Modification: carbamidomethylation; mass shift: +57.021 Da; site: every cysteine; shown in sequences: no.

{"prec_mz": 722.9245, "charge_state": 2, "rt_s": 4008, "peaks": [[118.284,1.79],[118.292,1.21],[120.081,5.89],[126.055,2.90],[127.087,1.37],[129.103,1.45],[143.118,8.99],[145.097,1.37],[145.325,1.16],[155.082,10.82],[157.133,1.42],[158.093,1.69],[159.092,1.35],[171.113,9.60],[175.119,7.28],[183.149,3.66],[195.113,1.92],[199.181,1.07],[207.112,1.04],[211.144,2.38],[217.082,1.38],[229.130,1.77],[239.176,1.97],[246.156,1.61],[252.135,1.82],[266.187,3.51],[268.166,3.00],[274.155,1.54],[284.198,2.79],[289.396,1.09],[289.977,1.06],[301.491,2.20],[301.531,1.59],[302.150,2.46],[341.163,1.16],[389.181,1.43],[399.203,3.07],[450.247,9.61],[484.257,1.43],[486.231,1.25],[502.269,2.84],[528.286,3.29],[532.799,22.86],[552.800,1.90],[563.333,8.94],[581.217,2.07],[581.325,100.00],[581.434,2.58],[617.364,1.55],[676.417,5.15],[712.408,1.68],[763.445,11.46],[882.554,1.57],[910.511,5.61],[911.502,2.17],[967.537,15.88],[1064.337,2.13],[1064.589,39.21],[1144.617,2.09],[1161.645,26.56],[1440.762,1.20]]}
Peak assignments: 175.119 = y_1, 246.156 = y_2, 450.247 = y_4, 563.333 = y_5, 676.417 = y_6, 763.445 = y_7, 910.511 = y_8, 967.537 = y_9, 1064.589 = y_10, 532.799 = y_10^2, 1161.645 = y_11, 581.325 = y_11^2, 171.113 = b_2, 284.198 = b_3, 158.093 = y_1-17, 229.130 = y_2-17, 1144.617 = y_11-17, 266.187 = b_3-18, 143.118 = a_2, 127.087 = internal-PG-28, 155.082 = internal-PG, 183.149 = internal-LP-28, 195.113 = internal-PP, 211.144 = internal-LP, 252.135 = internal-PPG, 302.150 = internal-PGF, 389.181 = internal-PGFS, 399.203 = internal-PPGF, 502.269 = internal-PGFSL, 120.081 = imm(F)
Shortlist:
- GLLPPGFSLIGFAR - 0.85
- GLLPPGFSLLGFAR - 0.15
PTMs: none
Calculated mass: 1443.8238 Da
Explained intensity: 86%
Precursor neutral mass: 1443.834 Da
Order not shown by the fragments: G1-L2, G11-F12

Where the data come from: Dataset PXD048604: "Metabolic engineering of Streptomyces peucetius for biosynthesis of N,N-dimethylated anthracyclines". This sample is of Streptomyces peucetius subsp. caesius origin. The peptides come from proteins digested with trypsin. The peptide ions were fragmented by HCD; the mass spectrometer was Q Exactive HF.